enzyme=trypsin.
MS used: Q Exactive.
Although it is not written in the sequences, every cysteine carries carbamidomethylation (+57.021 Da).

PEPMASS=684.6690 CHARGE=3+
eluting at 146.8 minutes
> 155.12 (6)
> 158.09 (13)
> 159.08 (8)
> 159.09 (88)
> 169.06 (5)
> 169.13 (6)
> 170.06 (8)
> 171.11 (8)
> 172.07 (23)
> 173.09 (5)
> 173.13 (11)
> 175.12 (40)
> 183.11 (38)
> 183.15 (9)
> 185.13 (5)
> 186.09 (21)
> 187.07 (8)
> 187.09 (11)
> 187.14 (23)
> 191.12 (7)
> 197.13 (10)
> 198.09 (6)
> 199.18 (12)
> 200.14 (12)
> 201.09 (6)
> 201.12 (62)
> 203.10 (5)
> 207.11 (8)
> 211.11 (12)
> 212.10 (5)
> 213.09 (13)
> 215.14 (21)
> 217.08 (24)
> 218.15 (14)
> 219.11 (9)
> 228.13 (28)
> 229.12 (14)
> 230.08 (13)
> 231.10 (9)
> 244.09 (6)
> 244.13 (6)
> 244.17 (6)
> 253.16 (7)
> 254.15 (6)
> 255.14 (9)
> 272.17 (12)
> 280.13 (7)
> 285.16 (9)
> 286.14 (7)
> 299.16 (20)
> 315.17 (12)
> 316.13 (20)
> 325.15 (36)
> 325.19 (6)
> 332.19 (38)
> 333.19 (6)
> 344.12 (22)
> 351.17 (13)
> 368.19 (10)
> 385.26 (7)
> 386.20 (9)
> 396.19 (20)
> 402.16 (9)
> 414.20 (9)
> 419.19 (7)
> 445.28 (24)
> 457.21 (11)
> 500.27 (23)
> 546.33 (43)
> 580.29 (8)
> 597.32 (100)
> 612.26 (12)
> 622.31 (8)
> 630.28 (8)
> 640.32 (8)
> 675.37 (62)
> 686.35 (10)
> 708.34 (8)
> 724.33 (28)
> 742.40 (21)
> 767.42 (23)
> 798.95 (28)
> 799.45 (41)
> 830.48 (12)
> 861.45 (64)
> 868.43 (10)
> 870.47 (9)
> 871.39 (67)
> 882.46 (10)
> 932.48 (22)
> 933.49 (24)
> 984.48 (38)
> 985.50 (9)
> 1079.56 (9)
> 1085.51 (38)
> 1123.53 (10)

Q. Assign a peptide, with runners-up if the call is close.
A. {"EVNADTITEFAWETLNAK": "99%"}

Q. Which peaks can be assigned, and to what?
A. [(159.09, "W immonium"), (200.14, "y2-H2O+"), (201.12, "a2+"), (211.11, "b2-H2O+"), (218.15, "y2+"), (229.12, "b2+"), (285.16, "int VNA"), (315.17, "a3+"), (325.15, "b3-H2O+"), (332.19, "y3+"), (396.19, "b4-H2O+"), (402.16, "int NADT"), (414.20, "b4+"), (445.28, "y4+"), (546.33, "y5+"), (612.26, "b6-H2O+"), (630.28, "b6+"), (675.37, "y6+"), (861.45, "y7+"), (932.48, "y8+"), (933.49, "y8+ isotope"), (1079.56, "y9+")]

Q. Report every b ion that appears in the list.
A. b2, b4 and b6.

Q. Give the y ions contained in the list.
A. y2, y3, y4, y5, y6, y7, y8 and y9.

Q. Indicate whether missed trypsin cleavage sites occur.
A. Missed sites: 0.

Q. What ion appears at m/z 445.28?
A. The ion observed at m/z 445.28 is y4+. It represents the last 4 residues (LNAK), charge 1+.